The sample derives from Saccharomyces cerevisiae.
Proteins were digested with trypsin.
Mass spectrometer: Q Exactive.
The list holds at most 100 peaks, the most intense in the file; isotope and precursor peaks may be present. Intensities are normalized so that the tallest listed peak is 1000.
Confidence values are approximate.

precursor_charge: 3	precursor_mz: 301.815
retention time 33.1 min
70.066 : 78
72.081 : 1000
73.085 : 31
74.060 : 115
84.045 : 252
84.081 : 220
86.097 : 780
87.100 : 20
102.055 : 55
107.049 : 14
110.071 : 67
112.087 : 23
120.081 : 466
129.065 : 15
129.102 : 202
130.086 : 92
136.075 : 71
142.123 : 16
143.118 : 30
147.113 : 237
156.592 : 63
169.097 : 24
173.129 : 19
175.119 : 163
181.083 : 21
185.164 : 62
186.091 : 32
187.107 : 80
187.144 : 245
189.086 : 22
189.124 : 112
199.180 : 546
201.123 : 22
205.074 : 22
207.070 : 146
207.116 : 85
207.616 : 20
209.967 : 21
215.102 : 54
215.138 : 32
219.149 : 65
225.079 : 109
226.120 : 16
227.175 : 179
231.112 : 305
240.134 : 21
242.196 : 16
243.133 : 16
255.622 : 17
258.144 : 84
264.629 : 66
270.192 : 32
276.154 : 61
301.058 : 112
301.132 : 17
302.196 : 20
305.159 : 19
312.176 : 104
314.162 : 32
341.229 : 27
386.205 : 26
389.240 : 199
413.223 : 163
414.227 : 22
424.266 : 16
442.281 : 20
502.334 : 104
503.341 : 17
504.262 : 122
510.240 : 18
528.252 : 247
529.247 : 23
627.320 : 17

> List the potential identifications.
EFVDTHR 0.99

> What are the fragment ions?
175.12 (y1 +R); 312.18 (y2 +H); 156.59 (y2 2+); 413.22 (y3 +T); 207.12 (y3 2+); 528.25 (y4 +D); 264.63 (y4 2+); 627.32 (y5 +V); 314.16 (y5 2+); 510.24 (y4-H2O); 255.62 (y4-H2O 2+); 305.16 (y5-H2O 2+); 102.06 (a1); 72.08 (imm. V); 74.06 (imm. T); 84.05 (imm. E-H2O); 110.07 (imm. H); 112.09 (imm. R-NH3); 120.08 (imm. F); 73.09 (imm. V 13C); 207.62 (y3 2+ 13C); 414.23 (y3 13C)

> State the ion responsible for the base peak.
What appears at m/z 72.081 is imm. V, namely the immonium ion of valine.